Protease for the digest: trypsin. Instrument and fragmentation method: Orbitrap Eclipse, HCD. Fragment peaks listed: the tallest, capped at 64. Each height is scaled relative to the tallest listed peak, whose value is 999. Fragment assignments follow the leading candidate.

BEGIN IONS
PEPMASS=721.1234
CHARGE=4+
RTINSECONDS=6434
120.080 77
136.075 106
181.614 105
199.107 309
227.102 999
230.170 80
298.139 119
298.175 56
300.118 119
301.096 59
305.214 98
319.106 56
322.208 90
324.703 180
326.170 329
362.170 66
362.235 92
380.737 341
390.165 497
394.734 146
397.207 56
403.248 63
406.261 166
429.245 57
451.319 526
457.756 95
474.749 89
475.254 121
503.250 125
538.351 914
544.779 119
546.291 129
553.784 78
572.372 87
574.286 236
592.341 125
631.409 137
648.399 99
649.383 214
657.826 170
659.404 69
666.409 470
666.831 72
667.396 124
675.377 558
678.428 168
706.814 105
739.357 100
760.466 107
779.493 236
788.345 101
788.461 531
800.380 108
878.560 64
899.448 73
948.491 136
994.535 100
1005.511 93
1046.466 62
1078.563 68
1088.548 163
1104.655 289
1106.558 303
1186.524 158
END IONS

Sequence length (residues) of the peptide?
19 residues long.

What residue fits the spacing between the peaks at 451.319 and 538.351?
The spacing comes out at 87.032. That corresponds to serine (S), residue mass 87.032.

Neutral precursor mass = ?
Neutral mass = 4 × (m/z − 1.00728) = 2880.464 Da.

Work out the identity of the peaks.
* 451.319 = y1
* 538.351 = y2
* 666.409 = y3
* 779.493 = y4
* 878.560 = y5
* 1104.655 = y7
* 406.261 = b1
* 592.341 = b2
* 1046.466 = b5
* 648.399 = y3-H2O
* 649.383 = y3-NH3
* 324.703 = y3-H2O++
* 675.377 = b3-H3PO4
* 788.461 = b4-H3PO4
* 948.491 = b5-H3PO4
* 1005.511 = b6-H3PO4
* 1106.558 = b7-H3PO4
* 1186.524 = b7-H2O
* 199.107 = int. TP
* 227.102 = int. PE
* 298.139 = int. APE
* 301.096 = int. C[+57.0215]GT-H2O
* 319.106 = int. C[+57.0215]GT
* 326.170 = int. PEV
* 390.165 = int. PEY
* 397.207 = int. APEV
* 503.250 = int. PEYL
* 574.286 = int. PEYLA
* 136.075 = imm. Y
* 305.214 = cleaved tag

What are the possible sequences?
[+304.2071]-TWT[+79.9663]LC[+57.0215]GTPEYLAPEVIQSK[+304.2071], probability 0.99

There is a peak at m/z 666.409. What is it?
The ion at m/z 666.409 is y3, corresponding to the last 3 residues (QSK), charge 1+.

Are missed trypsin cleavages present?
It has none.